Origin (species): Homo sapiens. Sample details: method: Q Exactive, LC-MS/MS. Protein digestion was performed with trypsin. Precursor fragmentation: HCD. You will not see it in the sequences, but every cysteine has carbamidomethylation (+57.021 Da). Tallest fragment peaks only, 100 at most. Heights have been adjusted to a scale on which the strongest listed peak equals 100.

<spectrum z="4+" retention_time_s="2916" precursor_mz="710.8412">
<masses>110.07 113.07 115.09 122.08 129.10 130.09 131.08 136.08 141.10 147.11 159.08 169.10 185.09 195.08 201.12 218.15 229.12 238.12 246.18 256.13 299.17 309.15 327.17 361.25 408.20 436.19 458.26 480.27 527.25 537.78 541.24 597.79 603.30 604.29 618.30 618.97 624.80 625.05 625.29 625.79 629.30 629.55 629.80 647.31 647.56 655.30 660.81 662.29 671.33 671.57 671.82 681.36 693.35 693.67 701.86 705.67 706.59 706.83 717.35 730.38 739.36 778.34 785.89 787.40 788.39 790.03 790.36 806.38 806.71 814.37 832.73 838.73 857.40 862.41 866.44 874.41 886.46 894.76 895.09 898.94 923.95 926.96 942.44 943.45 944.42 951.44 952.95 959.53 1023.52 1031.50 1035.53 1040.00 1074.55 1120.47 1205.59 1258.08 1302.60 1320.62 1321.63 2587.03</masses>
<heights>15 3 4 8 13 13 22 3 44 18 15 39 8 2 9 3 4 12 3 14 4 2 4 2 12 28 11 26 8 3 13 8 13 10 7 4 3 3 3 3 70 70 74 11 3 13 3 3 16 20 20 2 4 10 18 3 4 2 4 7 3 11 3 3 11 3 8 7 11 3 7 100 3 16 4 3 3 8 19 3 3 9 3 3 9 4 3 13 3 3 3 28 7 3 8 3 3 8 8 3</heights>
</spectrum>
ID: ASPAPGSGHPEGPGAHLDMN(deam)SLDRAQAAK, firm, 99%
PTMs: deamidation on N20
Formula: C118H186N38O42S
Theoretical neutral mass: 2839.3308 Da
Precursor error: +1.7 ppm
Share of listed intensity explained: 46%
Bond coverage: 15 of 28
From protein: Mitochondrial import receptor subunit TOM70 (TOMM70, O94826)
Residues: 90-118
Taxon: Homo sapiens
Peak labels:
mz,ion
147.11,y1
218.15,y2
959.53,y9
480.27,y9++
1074.55,y10
537.78,y10++
1205.59,y11
603.30,y11++
1320.62,y12
660.81,y12++
717.35,y13++
785.89,y14++
926.96,y18++
618.30,y18+++
1040.00,y20++
693.67,y20+++
739.36,y21+++
806.38,y24+++
838.73,y25+++
862.41,y26+++
894.76,y27+++
671.33,y27++++
159.08,b2
256.13,b3
327.17,b4
625.29,b8
129.10,y1-H2O
130.09,y1-NH3
201.12,y2-NH3
1302.60,y12-H2O
1031.50,y20-NH3++
238.12,b3-H2O
309.15,b4-H2O
131.08,a2
299.17,a4
706.59,precursor-NH3++++
436.19,PGSGH internal
110.07,imm H
706.83,precursor-NH3++++ M+1
806.71,y24+++ M+1
895.09,y27+++ M+1
1321.63,y12 M+1